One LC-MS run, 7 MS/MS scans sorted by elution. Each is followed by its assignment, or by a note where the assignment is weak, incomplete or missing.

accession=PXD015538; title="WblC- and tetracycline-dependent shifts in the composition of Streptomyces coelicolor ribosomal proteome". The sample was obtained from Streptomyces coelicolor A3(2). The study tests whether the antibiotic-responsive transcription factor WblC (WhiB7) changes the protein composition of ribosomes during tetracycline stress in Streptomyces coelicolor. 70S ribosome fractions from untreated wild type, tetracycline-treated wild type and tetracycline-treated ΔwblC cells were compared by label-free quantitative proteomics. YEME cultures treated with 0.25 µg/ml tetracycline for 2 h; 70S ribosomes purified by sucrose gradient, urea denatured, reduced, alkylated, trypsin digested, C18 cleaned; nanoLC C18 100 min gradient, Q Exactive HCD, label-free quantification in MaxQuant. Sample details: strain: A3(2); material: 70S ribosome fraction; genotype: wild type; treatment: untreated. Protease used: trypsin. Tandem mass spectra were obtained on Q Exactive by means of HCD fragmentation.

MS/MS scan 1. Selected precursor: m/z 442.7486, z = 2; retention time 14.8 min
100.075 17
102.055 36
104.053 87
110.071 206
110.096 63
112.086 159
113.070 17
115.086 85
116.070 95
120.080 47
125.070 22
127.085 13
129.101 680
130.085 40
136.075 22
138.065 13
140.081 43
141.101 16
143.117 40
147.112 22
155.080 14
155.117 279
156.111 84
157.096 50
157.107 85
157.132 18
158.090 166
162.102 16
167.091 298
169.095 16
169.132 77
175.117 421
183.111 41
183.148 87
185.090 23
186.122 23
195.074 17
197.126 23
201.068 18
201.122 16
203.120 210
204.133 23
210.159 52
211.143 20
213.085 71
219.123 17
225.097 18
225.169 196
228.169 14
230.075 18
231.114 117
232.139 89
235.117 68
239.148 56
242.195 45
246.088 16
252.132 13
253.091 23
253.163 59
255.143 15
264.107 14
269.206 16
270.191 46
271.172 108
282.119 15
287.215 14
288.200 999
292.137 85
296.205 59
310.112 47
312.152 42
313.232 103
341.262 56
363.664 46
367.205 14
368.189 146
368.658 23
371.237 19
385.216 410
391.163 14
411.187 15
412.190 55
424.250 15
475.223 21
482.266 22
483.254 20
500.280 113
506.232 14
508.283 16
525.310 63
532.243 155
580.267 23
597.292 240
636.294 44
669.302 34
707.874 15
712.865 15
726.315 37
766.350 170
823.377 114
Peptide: RIDPDLR
Chance of being right: 0.55
Also possible: anything else [0.45]
Peaks accounted for: y1 +R = 175.117, y2 +L = 288.200, y4 +PD = 500.280, b2 +RI = 270.191, b3 +D = 385.216, b4 +P = 482.266, b5 +D = 597.292, y1-H2O = 157.107, y1-NH3 = 158.090, y2-NH3 = 271.172, y4-NH3 = 483.254, b2-NH3 = 253.163, b3-H2O = 367.205, b3-NH3 = 368.189, b5-NH3 = 580.267, a2 = 242.195, imm(R-NH3) = 112.086

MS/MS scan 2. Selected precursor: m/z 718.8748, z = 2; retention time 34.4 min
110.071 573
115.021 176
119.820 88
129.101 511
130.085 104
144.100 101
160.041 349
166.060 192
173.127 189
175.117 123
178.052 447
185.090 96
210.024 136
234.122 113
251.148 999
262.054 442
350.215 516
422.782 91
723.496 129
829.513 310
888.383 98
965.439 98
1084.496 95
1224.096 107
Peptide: unidentified

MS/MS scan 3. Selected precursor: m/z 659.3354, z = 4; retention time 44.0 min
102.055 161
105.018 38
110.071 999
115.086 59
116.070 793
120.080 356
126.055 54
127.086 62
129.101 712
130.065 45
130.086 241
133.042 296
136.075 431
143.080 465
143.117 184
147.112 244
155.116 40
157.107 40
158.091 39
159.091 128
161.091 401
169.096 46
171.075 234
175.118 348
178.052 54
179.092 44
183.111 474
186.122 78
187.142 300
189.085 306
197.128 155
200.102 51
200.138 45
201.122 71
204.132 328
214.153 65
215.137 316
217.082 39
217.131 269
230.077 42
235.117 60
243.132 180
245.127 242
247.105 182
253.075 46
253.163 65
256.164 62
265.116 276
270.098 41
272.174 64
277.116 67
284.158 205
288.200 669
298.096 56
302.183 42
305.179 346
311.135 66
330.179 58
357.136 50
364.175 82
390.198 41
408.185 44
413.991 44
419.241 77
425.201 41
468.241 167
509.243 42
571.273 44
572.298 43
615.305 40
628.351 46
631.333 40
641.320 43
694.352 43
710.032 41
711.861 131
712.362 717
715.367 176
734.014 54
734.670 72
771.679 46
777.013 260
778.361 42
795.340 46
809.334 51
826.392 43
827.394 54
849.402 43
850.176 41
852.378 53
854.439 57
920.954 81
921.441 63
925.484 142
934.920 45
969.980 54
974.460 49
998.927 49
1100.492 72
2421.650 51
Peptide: no peptide assigned

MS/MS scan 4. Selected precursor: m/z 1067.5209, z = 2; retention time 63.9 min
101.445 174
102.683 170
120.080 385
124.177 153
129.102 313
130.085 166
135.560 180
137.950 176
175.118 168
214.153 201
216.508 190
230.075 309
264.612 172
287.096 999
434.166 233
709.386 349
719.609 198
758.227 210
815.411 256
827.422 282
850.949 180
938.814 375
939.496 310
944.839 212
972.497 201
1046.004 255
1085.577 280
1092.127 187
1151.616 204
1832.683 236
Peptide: unknown

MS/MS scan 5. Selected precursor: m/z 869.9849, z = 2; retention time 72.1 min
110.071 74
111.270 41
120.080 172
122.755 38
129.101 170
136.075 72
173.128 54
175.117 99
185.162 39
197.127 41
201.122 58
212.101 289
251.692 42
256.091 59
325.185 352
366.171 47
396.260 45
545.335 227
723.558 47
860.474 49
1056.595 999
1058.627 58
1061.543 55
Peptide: ASTPNLVPVTVDGVTLR
Chance of being right: 0.80
Also possible: anything else [0.20]
Peaks accounted for: y1 +R = 175.117, y5 = 545.335, y8 +TVD = 860.474, y10 +PV = 1056.595, VT-CO internal = 173.128, VP internal = 197.127, VT internal = 201.122, PN internal = 212.101, PNL internal = 325.185

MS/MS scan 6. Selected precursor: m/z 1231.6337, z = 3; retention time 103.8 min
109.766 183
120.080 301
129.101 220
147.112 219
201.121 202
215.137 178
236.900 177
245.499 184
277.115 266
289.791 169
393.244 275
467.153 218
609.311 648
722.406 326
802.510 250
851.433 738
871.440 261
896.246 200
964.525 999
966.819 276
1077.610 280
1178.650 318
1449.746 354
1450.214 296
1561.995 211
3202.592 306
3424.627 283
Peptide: unidentified

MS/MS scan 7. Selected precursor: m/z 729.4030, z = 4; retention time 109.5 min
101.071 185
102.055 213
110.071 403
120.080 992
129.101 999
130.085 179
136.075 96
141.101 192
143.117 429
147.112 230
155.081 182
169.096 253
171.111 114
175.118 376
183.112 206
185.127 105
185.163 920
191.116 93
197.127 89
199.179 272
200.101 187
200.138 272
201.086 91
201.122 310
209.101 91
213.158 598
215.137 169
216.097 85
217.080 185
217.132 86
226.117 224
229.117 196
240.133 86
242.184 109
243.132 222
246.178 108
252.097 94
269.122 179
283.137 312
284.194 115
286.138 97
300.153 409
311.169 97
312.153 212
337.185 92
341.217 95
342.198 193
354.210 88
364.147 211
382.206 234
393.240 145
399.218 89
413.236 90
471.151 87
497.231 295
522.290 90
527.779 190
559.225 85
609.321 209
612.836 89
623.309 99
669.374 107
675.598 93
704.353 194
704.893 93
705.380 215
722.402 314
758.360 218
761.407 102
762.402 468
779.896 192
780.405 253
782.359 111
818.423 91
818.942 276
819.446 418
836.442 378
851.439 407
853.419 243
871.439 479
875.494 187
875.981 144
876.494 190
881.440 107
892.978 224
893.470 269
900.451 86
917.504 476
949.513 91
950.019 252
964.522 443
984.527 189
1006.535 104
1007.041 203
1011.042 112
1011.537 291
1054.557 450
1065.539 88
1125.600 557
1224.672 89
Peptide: unknown